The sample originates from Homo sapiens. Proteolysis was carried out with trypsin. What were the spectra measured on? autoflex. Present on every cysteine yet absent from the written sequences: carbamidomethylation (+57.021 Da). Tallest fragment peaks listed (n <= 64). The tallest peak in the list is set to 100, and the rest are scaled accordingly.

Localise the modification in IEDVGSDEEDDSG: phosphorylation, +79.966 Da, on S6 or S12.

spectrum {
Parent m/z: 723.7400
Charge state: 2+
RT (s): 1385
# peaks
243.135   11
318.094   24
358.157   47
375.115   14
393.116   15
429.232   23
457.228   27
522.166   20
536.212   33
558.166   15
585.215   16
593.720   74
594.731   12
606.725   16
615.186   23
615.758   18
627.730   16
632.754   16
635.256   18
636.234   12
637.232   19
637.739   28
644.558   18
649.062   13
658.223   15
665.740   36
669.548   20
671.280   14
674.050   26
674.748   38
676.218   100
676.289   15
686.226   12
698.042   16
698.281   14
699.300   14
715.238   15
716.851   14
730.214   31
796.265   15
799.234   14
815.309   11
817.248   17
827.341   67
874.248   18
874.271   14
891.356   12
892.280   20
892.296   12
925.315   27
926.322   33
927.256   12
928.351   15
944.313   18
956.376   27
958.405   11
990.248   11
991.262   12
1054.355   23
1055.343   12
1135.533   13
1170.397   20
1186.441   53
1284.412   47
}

A fit to b8 at 925.315, b9 at 1054.355 and b11 at 1284.412 is obtained with S6 and not with S12. Position of the modification: S6. Written out: IEDVGS[Phospho]DEEDDSG.

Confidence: confident
Assignments:
243.135 → b2
318.094 → internal DDS
358.157 → b3
375.115 → y4-H2O
429.232 → a4
457.228 → b4
522.166 → y5
674.748 → parent-H3PO4²⁺
796.265 → b7
827.341 → b8-H3PO4
892.280 → y9-H3PO4
925.315 → b8
956.376 → b9-H3PO4
990.248 → y9
1054.355 → b9
1186.441 → b11-H3PO4
1284.412 → b11